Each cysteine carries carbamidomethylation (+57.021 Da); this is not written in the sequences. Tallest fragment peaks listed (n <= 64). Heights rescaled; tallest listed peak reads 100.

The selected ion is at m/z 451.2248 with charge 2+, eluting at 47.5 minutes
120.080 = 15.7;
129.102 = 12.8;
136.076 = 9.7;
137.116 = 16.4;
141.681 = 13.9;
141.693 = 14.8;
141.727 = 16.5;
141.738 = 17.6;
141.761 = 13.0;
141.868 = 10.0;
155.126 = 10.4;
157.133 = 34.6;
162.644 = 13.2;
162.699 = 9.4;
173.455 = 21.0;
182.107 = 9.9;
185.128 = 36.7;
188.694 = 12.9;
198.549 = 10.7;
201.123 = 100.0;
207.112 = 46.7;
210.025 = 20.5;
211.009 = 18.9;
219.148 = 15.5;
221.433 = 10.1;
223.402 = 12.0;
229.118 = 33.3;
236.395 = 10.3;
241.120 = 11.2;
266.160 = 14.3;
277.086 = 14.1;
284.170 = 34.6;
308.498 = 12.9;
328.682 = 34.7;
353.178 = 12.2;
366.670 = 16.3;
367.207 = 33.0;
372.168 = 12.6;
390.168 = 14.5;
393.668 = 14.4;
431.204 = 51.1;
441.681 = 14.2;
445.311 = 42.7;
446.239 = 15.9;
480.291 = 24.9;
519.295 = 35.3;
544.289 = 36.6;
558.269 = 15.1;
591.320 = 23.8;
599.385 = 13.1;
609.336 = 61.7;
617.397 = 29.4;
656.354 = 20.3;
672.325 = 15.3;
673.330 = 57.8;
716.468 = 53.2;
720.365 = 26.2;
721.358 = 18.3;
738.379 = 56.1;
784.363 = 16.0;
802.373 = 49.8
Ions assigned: 137.116 (y1-H2O+), 155.126 (y1+), 201.123 (a2+), 229.118 (b2+), 266.160 (y2-H2O+), 284.170 (y2+), 367.207 (y3-CH4SO+), 390.168 (int(EIM(ox))), 431.204 (y3+), 480.291 (y4-CH4SO+), 544.289 (y4+), 609.336 (y5-CH4SO+), 673.330 (y5+), 738.379 (y6-CH4SO+), 784.363 (y6-H2O+), 802.373 (y6+)
Candidate: VEEIM(ox)EK(+8)
Confidence: confident
Chemical formula: C31[13C]6H64N6[15N]2O15S; Calculated mass: 900.4354 Da; Precursor error: -0.4 ppm; Intensity explained: 42%; Stretches of unproven order: none

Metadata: Source organism: Homo sapiens. Conditions of this sample: strain: HEK293T; material: cells; extract: FLAG pull-down of PP7-tagged RNA. The digestion used trypsin. The instrument in this experiment was Orbitrap Fusion; ions were fragmented by HCD.